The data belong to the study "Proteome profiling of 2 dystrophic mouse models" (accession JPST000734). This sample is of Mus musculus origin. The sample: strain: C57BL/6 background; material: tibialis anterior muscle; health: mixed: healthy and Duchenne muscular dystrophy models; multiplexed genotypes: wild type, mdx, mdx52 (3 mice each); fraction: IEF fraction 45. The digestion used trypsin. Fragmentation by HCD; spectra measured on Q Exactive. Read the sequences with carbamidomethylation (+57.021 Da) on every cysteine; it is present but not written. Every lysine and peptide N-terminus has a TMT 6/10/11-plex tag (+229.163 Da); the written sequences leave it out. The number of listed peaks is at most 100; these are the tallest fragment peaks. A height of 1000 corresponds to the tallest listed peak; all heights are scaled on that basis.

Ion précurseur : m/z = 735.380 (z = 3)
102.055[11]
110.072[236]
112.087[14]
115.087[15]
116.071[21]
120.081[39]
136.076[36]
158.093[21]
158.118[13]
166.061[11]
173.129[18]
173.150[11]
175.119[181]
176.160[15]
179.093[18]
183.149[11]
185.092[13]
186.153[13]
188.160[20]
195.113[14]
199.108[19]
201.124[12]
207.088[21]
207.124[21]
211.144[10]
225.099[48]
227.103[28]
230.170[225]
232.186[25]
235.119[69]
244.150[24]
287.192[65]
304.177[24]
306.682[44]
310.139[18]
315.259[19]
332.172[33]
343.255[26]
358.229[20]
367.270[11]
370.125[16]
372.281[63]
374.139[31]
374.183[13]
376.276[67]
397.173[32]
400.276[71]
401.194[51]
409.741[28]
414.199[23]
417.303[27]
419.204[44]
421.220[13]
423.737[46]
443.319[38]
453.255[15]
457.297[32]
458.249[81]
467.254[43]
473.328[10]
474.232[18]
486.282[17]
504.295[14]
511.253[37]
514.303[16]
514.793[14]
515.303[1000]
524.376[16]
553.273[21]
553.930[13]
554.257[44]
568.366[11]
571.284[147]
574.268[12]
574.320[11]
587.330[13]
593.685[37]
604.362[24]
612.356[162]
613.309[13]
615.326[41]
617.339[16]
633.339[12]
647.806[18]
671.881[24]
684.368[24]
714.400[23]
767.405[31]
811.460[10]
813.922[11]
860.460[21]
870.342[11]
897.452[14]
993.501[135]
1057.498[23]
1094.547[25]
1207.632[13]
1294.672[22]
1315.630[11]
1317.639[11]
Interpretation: GIDPPHSLTPEM(ox)IPPSDR (prob. 99%)
Theoretical neutral mass: 2203.1146 Da
Protein: Epidermal growth factor receptor substrate 15 (Eps15, P42567)
Protein positions: 296-313
Observed mass: 2203.118 Da
Peak assignments: imm(E) 102.055 | imm(H) 110.072 | imm(R-NH3) 112.087 | y1-NH3 158.093 | internal SL-CO 173.129 | y1 175.119 | internal IP-CO 183.149 | internal PS 185.092 | internal PP 195.113 | internal TP 199.108 | internal SL 201.124 | internal HS-H2O 207.088 | internal PH-CO 207.124 | internal IP 211.144 | internal HS 225.099 | internal PE 227.103 | intact tag 230.170 | internal PH 235.119 | b1 287.192 | internal DPP 310.139 | internal PPH 332.172 | a2 372.281 | internal PEM(ox) 374.139 | internal PPSD 397.173 | b2 400.276 | internal PPHS 419.204 | b6²⁺ 423.737 | b7-H2O²⁺ 458.249 | b7²⁺ 467.254 | y4 474.232 | b8-H2O²⁺ 514.793 | b3 515.303 | y5-H2O 553.273 | y5-NH3 554.257 | y5 571.284 | b9²⁺ 574.320 | b4 612.356 | internal PPHSLT 633.339 | y6 684.368 | y7-CH4SO 767.405 | y9-CH4SO 993.501 | y9 1057.498 | y10-CH4SO 1094.547 | y11-CH4SO 1207.632 | y12-CH4SO 1294.672